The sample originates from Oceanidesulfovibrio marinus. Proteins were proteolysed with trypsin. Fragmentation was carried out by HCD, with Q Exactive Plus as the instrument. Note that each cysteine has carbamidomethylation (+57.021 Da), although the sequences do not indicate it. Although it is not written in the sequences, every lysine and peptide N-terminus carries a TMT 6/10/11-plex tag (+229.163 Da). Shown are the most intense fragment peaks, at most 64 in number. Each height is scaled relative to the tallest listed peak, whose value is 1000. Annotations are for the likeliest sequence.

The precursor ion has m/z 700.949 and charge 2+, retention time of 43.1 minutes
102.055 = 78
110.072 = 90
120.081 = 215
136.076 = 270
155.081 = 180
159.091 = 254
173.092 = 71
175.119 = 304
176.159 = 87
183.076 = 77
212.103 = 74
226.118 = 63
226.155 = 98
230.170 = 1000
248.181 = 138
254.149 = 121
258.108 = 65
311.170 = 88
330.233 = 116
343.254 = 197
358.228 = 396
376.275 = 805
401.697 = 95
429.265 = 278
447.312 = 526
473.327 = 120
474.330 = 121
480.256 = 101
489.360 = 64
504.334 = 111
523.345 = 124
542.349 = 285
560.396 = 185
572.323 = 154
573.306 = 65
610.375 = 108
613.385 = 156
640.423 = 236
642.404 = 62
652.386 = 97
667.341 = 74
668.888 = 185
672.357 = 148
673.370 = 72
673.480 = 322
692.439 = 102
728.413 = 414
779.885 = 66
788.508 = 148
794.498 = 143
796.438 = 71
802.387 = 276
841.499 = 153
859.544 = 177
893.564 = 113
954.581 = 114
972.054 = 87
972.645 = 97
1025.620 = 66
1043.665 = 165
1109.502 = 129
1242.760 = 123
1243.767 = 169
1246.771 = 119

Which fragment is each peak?
- y1 +K, 376.275
- y2 +A, 447.312
- y3 +I, 560.396
- y4 +I, 673.480
- y5 +D, 788.508
- y6 +A, 859.544
- y8 +AL, 1043.665
- b1 +Q, 358.228
- b2 +A, 429.265
- b3 +L, 542.349
- b4 +A, 613.385
- b5 +D, 728.413
- b6 +I, 841.499
- b7 +I, 954.581
- b8 +A, 1025.620
- a1, 330.233
- p-NH3²⁺, 692.439
- tag ion, 230.170

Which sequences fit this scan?
QALADIIAK, 99%

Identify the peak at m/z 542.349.
m/z 542.349: b3, the first 3 residues (QAL), charge 1+.

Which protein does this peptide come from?
2,3-bisphosphoglycerate-independent phosphoglycerate mutase (gpmI, A0ABX6NBA1), residues 98 to 106.